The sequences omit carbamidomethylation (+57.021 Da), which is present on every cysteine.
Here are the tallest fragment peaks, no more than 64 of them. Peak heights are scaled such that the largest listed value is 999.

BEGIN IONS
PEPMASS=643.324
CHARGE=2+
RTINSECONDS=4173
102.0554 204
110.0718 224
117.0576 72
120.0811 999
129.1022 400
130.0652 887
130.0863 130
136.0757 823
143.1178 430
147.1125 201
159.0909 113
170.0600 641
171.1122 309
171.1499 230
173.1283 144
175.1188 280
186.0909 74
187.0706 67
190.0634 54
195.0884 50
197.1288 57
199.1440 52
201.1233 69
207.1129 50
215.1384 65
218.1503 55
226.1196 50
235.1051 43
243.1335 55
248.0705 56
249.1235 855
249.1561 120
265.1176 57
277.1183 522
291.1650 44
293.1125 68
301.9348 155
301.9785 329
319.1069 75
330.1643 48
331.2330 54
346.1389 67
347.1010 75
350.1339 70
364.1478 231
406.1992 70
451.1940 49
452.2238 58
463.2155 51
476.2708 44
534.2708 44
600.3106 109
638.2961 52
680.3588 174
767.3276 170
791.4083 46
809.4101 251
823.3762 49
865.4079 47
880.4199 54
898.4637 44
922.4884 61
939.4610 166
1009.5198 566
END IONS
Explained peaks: 102.0554: immonium E, 120.0811: immonium F, 129.1022: y1-H2O+, 130.0863: y1-NH3+, 136.0757: immonium Y, 147.1125: y1+, 187.0706: int EG, 201.1233: y2-NH3+, 215.1384: int LE-CO, 218.1503: y2+, 243.1335: int LE, 249.1235: a2+, 277.1183: b2+, 330.1643: int ESL, 331.2330: y3+, 346.1389: b3-H2O+, 350.1339: int EGY, 364.1478: b3+, 463.2155: int EGYL, 680.3588: y6+, 809.4101: y7+, 922.4884: y8+, 1009.5198: y9+
Likeliest peptide: FESLEEGYLAK
Certainty: confident
Lower-ranked matches: none found
Modified residues: none
Calculated monoisotopic mass: 1284.6238 Da
Share of listed intensity explained: 51%
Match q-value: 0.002
Residues the ladder does not order: F1-E2, E6-Y8

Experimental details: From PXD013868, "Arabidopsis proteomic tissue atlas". The biological source of the sample is Arabidopsis thaliana. Sample details: strain: Columbia-0; genotype: wild type. The proteins underwent trypsin digestion. Acquisition details: instrument Q Exactive HF, fragmentation HCD.